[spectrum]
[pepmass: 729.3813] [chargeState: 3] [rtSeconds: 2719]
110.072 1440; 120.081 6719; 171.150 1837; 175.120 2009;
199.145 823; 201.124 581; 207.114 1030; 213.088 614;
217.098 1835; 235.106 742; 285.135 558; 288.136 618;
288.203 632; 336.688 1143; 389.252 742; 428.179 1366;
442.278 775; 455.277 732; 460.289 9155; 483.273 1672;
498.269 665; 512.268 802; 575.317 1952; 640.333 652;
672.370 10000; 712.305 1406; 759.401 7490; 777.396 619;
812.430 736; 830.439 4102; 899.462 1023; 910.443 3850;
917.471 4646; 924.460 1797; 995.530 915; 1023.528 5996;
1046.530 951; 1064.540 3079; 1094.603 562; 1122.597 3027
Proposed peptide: VVFHPSQDLVFSASPDATIR, 99%
Molecular formula: C99H152N26O30
Theoretical neutral mass: 2185.1168 Da
Mass error: +2.4 ppm
Intensity explained: 90%
Bond coverage: 14 of 19
Organism: Homo sapiens
Neutral mass: 2185.122 Da
Ion assignments: y6 at 672.370, y4 at 460.289, y7 at 759.401, immonium F at 120.081, b9 at 1023.528, y9 at 917.471, y8 at 830.439, b8 at 910.443, y10 at 1064.540, b10 at 1122.597, y1 at 175.120, y5 at 575.317, a2 at 171.150, b4 at 483.273, immonium H at 110.072, int PSQD at 428.179, y6^2+ at 336.688, y9-H2O at 899.462, y10-H2O at 1046.530, a9 at 995.530, b2 at 199.145, b9^2+ at 512.268, y4-H2O at 442.278, y3 at 389.252, y8-H2O at 812.430, a4 at 455.277, int PSQDLV at 640.333, y2 at 288.203, int PD at 213.088, a10 at 1094.603, int FH at 285.135

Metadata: Species of origin: Homo sapiens. Tandem mass spectra were obtained by HCD.